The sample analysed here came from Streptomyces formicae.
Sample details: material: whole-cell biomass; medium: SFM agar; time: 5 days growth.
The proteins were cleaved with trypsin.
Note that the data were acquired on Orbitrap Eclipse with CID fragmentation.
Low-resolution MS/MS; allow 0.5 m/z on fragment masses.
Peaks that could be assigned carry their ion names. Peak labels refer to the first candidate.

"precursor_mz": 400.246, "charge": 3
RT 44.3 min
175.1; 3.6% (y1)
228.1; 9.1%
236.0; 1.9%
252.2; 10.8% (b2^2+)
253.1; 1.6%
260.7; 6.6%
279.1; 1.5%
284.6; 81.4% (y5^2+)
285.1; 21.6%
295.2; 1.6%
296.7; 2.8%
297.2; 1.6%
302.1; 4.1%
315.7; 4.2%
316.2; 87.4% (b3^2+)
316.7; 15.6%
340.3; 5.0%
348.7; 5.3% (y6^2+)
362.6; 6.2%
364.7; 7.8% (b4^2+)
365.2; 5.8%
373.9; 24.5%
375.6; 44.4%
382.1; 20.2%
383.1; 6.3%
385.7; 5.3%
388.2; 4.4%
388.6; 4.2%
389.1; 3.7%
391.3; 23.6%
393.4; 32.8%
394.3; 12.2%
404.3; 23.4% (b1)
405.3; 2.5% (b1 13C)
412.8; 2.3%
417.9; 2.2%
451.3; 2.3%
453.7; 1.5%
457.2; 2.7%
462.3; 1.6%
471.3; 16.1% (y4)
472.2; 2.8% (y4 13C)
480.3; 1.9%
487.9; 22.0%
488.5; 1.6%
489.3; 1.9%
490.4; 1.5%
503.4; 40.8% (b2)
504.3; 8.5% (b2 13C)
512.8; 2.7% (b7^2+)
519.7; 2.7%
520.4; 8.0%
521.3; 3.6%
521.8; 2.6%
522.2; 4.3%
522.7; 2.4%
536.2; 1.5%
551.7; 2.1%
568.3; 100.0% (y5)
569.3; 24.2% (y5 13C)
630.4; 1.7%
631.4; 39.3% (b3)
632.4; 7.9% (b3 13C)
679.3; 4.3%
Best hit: (tmtpro)-VVQPPAQR 99%
Mods: a TMTpro tag on the N-terminus; Formula: C47[13C]7H92N14[15N]2O14; Theoretical neutral mass: 1197.7154 Da; Backbone bonds with an ion: 5 of 7; From protein: Cell division protein SepF (sepF, A0A291Q6G8); Species: Streptomyces formicae; Precursor neutral mass: 1197.716 Da; Order taken from the database: P5-Q7